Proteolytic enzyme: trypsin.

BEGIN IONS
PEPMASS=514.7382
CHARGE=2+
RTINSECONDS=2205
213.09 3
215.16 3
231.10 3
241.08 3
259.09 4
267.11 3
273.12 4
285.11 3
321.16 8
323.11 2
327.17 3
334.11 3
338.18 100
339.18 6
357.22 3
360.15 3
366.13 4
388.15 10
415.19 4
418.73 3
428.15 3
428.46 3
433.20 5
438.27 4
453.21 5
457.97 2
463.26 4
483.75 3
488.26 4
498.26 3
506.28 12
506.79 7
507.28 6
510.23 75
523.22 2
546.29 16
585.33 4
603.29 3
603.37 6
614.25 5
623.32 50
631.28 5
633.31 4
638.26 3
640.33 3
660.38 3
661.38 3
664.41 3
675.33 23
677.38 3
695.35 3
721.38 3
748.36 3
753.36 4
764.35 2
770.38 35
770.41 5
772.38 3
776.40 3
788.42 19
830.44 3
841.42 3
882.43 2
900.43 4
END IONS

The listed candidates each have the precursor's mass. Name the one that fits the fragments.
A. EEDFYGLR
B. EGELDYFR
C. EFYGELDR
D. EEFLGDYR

D
Count the b and y ions that match: 2 for A, 0 for B, 0 for C and 6 for D.

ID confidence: almost certain
Labelled peaks: 338.18: y2+, 453.21: y3+, 510.23: y4+, 623.32: y5+, 770.38: y6+, 259.09: b2+, 321.16: y2-NH3+, 753.36: y6-NH3+, 241.08: b2-H2O+, 388.15: b3-H2O+, 231.10: a2+